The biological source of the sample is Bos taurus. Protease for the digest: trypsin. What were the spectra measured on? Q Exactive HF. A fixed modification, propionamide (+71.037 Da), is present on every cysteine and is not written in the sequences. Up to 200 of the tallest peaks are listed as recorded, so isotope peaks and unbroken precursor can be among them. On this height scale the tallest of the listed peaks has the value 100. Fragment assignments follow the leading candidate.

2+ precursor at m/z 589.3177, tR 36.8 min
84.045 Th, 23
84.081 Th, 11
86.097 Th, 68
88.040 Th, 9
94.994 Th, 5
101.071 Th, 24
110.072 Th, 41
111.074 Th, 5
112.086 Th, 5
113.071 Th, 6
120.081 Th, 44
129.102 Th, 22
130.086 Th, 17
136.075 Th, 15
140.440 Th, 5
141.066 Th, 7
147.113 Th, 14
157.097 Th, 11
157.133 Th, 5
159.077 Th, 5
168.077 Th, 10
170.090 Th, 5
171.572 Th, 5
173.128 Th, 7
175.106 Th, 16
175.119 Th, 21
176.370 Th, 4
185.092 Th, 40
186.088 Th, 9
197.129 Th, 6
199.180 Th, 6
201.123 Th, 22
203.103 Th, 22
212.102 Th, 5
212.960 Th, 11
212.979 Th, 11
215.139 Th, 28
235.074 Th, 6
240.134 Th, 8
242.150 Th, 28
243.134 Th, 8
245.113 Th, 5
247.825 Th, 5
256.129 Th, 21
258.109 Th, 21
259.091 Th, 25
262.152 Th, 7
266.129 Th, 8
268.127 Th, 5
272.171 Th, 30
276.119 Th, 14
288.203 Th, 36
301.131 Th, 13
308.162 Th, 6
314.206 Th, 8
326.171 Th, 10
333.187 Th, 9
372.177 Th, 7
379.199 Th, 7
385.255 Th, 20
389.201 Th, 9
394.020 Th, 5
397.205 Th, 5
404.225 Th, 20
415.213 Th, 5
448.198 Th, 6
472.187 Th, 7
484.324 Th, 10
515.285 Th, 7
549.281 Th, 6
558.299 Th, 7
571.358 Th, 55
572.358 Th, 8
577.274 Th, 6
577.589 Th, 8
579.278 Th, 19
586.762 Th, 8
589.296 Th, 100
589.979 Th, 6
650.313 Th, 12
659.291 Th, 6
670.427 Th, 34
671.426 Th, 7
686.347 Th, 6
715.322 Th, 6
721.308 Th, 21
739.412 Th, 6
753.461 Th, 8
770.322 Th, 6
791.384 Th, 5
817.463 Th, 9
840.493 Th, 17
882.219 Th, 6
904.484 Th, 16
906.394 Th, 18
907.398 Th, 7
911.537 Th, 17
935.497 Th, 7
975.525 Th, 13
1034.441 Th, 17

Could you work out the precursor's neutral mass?
1176.621 Da, calculated as (m/z − 1.00728) × 2.

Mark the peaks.
86.097 -> Imm-L/I; 112.086 -> Imm-R-NH3; 175.106 -> a2; 175.119 -> y1; 185.092 -> b2-H2O; 203.103 -> b2; 256.129 -> b3-H2O; 272.171 -> y2; 385.255 -> y3; 484.324 -> y4; 571.358 -> y5; 572.358 -> y5 13C; 670.427 -> y6; 671.426 -> y6 13C; 753.461 -> y7-CH4SO; 817.463 -> y7; 840.493 -> y8-CH4SO; 904.484 -> y8; 911.537 -> y9-CH4SO; 975.525 -> y9

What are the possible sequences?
{"TTASM[+15.9949]VSVLPR": "near certain, 99%"}

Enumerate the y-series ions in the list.
y1, y2, y3, y4, y5, y6, y7, y8 and y9.

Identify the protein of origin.
Secernin-2 (SCRN2, F1N3R0), residues 285 to 295.

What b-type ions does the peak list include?
b2.

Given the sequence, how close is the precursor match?
Calculation gives m/z 589.3159, hence an error of +3.0 ppm.